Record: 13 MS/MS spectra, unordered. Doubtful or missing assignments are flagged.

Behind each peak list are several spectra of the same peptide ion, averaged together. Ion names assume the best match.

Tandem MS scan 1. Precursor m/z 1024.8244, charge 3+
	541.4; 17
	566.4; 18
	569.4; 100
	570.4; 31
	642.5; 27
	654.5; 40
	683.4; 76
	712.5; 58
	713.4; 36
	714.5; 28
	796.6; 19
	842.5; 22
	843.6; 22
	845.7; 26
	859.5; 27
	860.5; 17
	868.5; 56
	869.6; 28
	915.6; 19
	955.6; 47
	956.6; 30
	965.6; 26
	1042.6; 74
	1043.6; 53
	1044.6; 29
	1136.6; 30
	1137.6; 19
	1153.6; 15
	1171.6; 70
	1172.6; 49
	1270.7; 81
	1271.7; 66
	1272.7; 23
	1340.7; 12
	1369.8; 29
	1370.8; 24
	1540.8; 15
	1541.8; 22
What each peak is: 541.4 a5 | 569.4 b5 | 570.4 b5 13C | 642.5 b11++ | 654.5 a6 | 712.5 y6 | 843.6 b15-H2O++ | 868.5 y8 | 869.6 y8 13C | 955.6 y9 | 956.6 y9 13C | 965.6 b8 | 1042.6 y10 | 1043.6 y10 13C | 1136.6 b10 | 1137.6 b10 13C | 1153.6 y11-H2O | 1171.6 y11 | 1172.6 y11 13C | 1270.7 y12 | 1271.7 y12 13C | 1340.7 b12 | 1369.8 y13 | 1370.8 y13 13C | 1540.8 b14
Match: RDPAEIPWGNFGAEYVVESSGVFTTTDK [90%]
Mods: none

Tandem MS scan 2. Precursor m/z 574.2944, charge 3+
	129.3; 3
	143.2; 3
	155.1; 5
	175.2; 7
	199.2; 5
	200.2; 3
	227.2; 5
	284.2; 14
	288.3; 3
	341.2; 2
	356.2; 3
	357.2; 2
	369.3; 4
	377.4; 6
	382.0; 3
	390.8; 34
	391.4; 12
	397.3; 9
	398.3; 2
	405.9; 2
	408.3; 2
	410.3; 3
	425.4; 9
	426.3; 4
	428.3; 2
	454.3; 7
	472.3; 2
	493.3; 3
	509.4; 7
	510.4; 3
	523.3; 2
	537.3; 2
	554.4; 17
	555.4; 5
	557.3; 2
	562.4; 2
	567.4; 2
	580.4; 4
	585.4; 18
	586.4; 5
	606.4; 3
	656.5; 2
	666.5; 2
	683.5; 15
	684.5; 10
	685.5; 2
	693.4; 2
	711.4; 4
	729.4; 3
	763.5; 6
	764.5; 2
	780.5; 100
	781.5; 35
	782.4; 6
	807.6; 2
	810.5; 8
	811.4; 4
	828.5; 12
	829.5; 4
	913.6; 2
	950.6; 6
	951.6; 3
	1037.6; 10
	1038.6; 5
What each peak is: 155.1 b2 | 175.2 y1 | 284.2 b3 | 288.3 y2 | 369.3 a4 | 390.8 y6++ | 397.3 b4 | 398.3 b4 13C | 408.3 y3-NH3 | 425.4 y3 | 454.3 b5 | 554.4 y4 | 555.4 y4 13C | 567.4 b6-H2O | 585.4 b6 | 586.4 b6 13C | 656.5 a7 | 683.5 y5 | 763.5 y6-NH3 | 764.5 y6-NH3 13C | 780.5 y6 | 781.5 y6 13C | 810.5 b9-H2O | 811.4 b9-H2O 13C | 828.5 b9 | 829.5 b9 13C | 950.6 y8 | 951.6 y8 13C | 1037.6 y9
Match: PGEIGMVSGIPEEHLR [99%]
Mods: none

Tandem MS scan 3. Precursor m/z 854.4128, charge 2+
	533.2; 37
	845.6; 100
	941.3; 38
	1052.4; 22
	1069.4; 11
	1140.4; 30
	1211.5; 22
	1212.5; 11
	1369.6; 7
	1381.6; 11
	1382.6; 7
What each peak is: 845.6 parent-H2O++ | 941.3 y8 | 1052.4 y9-NH3 | 1069.4 y9 | 1140.4 y10 | 1211.5 y11 | 1212.5 y11 13C | 1369.6 y13 | 1381.6 b14-NH3 | 1382.6 b14-NH3 13C
Match: QPIGTAAQGTDDKDYK [90%]
Mods: none

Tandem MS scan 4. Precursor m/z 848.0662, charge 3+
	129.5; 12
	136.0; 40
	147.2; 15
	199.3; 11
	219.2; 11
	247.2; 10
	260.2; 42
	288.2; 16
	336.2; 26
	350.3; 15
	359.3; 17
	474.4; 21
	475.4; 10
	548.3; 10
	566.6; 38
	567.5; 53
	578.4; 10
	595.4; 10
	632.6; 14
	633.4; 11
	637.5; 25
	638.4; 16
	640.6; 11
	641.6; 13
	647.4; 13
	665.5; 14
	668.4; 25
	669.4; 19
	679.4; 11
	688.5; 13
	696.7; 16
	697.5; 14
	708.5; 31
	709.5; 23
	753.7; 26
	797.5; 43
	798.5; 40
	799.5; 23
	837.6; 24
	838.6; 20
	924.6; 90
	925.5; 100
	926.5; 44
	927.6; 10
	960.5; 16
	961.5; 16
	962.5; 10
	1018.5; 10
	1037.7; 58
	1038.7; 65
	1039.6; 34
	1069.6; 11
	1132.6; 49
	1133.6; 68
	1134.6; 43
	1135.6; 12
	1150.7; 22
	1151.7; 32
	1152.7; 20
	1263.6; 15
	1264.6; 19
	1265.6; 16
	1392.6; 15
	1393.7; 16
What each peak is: 136.0 imm. Y | 147.2 y1 | 219.2 a2 | 247.2 b2 | 260.2 y2 | 359.3 y3 | 474.4 y4 | 567.5 b10++ | 637.5 y5 | 696.7 y12-H2O++ or b12++ | 708.5 y6 | 753.7 b13++ | 837.6 y7 | 924.6 y8 | 961.5 b8 | 962.5 b8 13C | 1018.5 b9 | 1037.7 y9 | 1133.6 b10 | 1134.6 b10 13C | 1150.7 y10 | 1264.6 b11 | 1265.6 b11 13C | 1392.6 b12 | 1393.7 b12 13C
Match: M[+15.9949]VHN[+0.9840]GIEYGDMQLISEAYDVLK [95%] / M[+15.9949]VHNGIEYGDMQ[+0.9840]LISEAYDVLK [5%]
Positional isomers that this scan does not fully resolve.
Mods: oxidation on M1 and deamidation on N4

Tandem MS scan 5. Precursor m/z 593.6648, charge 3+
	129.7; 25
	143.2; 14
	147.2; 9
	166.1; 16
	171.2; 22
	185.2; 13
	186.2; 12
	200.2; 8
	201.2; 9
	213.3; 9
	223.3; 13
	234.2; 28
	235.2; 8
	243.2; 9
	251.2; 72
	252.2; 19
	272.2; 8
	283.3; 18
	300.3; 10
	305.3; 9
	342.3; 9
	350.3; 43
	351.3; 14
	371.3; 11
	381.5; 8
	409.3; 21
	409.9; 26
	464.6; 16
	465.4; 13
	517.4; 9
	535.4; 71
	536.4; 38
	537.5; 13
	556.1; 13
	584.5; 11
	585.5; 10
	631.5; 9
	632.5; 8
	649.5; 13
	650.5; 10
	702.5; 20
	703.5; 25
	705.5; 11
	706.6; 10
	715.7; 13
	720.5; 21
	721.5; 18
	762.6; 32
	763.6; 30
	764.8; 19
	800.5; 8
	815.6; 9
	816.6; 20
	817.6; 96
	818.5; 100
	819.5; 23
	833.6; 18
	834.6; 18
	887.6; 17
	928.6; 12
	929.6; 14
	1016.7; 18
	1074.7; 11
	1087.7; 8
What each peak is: 147.2 y1 | 223.3 a2 | 234.2 y2 | 251.2 b2 | 350.3 b3 | 351.3 b3 13C | 409.3 y8++ | 517.4 y5-H2O | 535.4 y5 | 702.5 y7-H2O | 703.5 y7-NH3 | 705.5 b6 | 715.7 y14++ | 720.5 y7 | 762.6 b7 | 800.5 y8-NH3 | 817.6 y8 | 833.6 b8 or y16++ | 929.6 y9-NH3 | 1074.7 y11
Match: LHVIELGAQ[+0.9840]PGKPGFSK [99%]
Mods: deamidation on Q9

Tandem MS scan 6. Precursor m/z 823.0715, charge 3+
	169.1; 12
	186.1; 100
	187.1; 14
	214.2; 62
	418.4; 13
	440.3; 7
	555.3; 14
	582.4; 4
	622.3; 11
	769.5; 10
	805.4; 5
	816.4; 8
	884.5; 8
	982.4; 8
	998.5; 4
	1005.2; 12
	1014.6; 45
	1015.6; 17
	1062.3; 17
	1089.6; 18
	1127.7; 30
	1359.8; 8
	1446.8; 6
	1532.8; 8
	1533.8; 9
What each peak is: 186.1 a2 | 214.2 b2 | 418.4 y4 | 440.3 b4 | 555.3 y5 | 769.5 y7 | 884.5 y8 | 1014.6 y18++ | 1062.3 y19-H2O++ | 1127.7 y20++ | 1359.8 y12 | 1446.8 y13 | 1533.8 y14
Match: NVIIWGNHSSSQYPDVN[+0.9840]HATVK [80%]

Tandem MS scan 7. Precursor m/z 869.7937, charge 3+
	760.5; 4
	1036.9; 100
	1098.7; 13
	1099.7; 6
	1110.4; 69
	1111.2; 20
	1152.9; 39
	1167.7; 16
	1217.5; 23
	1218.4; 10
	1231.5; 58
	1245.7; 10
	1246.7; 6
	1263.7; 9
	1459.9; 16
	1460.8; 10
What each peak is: 1036.9 b18++ | 1098.7 b10 | 1099.7 b10 13C | 1110.4 b19++ | 1231.5 b21++ | 1245.7 b11 | 1263.7 y10 | 1459.9 b13 | 1460.8 b13 13C
Match: LEGEREITLGFVDLLRDDFIEK [90%]
Mods: none

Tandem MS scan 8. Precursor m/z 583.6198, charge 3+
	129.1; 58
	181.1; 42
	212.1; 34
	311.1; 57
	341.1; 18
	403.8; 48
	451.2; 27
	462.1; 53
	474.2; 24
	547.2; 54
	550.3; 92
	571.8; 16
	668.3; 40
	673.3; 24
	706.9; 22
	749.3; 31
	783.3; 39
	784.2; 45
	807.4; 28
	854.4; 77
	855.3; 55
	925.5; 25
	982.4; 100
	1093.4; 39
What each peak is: 129.1 y1-H2O | 311.1 a3 | 403.8 b9-H2O++ | 550.3 b6-H2O | 668.3 y5 | 783.3 y6 | 807.4 b9-NH3 | 854.4 y7 | 925.5 y8 | 982.4 y9
Match: QPIGTAAQGAADDKDYK [90%]
Mods: none

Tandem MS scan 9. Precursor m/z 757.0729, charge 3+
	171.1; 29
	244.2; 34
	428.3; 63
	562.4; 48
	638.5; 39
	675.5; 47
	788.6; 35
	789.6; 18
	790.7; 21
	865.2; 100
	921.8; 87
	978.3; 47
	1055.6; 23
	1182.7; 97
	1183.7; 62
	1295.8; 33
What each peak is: 428.3 b4 | 562.4 y6 | 675.5 y7 | 788.6 y8 | 789.6 y8 13C | 790.7 y16-H2O++ | 865.2 y17++ | 921.8 y18++ | 978.3 y19++ | 1182.7 y12 | 1183.7 y12 13C | 1295.8 y13
Match: NTVIIMTSNLGAEHLLAGMVGK [90%]
Mods: none

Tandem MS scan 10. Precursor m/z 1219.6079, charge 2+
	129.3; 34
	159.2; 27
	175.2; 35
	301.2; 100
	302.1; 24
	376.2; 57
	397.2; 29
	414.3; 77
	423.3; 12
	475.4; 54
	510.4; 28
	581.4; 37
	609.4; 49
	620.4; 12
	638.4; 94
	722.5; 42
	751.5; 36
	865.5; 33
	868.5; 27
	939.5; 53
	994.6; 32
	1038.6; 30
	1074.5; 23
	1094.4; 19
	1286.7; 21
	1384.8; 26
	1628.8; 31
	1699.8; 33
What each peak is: 301.2 b3 | 376.2 y3 | 397.2 b4-NH3 | 414.3 b4 | 475.4 y4 | 609.4 b6-NH3 | 620.4 y5-H2O | 638.4 y5 | 722.5 b7-NH3 | 751.5 y6 | 865.5 y7 | 994.6 y8 | 1384.8 y11 | 1628.8 y13 | 1699.8 y14
Match: NEGLVLLADEVYQENIYVDNK [99%]
Mods: none

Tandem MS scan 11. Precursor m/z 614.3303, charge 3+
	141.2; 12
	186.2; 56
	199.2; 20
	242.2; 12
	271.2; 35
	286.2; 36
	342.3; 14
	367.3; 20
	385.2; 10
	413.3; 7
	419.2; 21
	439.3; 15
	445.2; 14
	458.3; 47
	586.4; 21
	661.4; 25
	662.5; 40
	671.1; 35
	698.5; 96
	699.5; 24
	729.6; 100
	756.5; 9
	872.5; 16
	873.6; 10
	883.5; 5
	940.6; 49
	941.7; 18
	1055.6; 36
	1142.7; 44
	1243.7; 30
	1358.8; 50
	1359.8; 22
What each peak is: 242.2 a3 | 342.3 y3-H2O | 367.3 b4-NH3 | 439.3 y4-H2O | 671.1 y12-H2O++ | 698.5 y6 | 729.6 y13++ | 883.5 b9-H2O | 940.6 y8 | 941.7 y8 13C | 1055.6 y9 | 1142.7 y10 | 1243.7 y11 | 1358.8 y12 | 1359.8 y12 13C
Match: LGVNVDTSDLELKPQGR [90%]
Mods: none

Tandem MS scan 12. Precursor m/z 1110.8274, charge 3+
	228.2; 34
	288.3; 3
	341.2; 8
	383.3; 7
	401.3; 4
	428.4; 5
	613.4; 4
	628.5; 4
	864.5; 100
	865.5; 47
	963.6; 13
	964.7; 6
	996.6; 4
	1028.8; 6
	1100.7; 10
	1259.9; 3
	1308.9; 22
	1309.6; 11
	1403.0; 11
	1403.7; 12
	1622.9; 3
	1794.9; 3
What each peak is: 228.2 b2 | 341.2 b3 | 428.4 b4 | 628.5 b6 | 864.5 y7 | 865.5 y7 13C | 963.6 y8 | 964.7 y8 13C | 1028.8 y17++ | 1100.7 y9 | 1259.9 y21++ | 1308.9 y22++ | 1403.0 y24++
Match: LNLSVTSPYNADFDGDEM[+15.9949]NMHVPQSFETR [55%] / LNLSVTSPYNADFDGDEMNM[+15.9949]HVPQSFETR [30%]
Positional isomers that this scan does not fully resolve.

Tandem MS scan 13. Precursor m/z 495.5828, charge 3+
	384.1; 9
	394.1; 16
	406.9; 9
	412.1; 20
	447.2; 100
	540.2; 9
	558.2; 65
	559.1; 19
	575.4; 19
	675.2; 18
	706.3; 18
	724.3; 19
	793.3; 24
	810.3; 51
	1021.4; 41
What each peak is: 447.2 y4 | 558.2 y5-H2O | 559.1 y5-H2O 13C | 675.2 y6 | 706.3 b7-NH3 | 793.3 b8-NH3 | 810.3 b8 | 1021.4 y10
Match: NVIHGSDSVEN[+0.9840]GKK [50%] / N[+0.9840]VIHGSDSVENGKK [10%]
Positional isomers that this scan does not fully resolve.

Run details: Sample: Zea mays. Ions fragmented via HCD. Expect fragment mass errors of up to 0.5 m/z.